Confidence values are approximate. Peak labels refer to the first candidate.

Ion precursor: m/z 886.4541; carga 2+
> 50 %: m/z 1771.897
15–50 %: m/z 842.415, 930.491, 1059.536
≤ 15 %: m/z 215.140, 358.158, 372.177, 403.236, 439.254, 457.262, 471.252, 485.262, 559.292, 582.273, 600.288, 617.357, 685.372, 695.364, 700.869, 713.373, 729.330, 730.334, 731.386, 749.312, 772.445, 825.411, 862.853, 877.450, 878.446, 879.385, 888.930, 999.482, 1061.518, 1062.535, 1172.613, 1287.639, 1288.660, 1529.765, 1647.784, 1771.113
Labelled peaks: 215.140 is a2; 372.177 is b3; 485.262 is b4; 582.273 is b5-H2O; 600.288 is b5; 617.357 is y4; 695.364 is b6-H2O; 700.869 is y11++; 713.373 is b6; 842.415 is b7; 877.450 is prec-H2O++; 930.491 is y7; 1059.536 is y8; 1172.613 is y9; 1287.639 is y10; 1529.765 is y12; 1771.897 is prec
Interpretation: EIEIDIEPTDK(hib)VER
Reliability: 0.90
Mods: hydroxyisobutyrylation on K11
Monoisotopic mass: 1770.8887 Da
Precursor error: +2.8 ppm
Matched intensity: 82%
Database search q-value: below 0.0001
Protein match: Ubiquitin-like protein NEDD8 (Nedd8, P29595)
Protein positions: 12-25
Species: Mus musculus
Order not shown by the fragments: E1-I2, P8-D10, K11-R14

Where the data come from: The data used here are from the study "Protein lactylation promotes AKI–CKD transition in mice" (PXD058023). The sample derives from Mus musculus. The proteins underwent trypsin digestion. Mass spectrometer used: timsTOF Pro. Peaks come from MaxQuant's processed lists, in which most multiply charged fragments are given as 1+.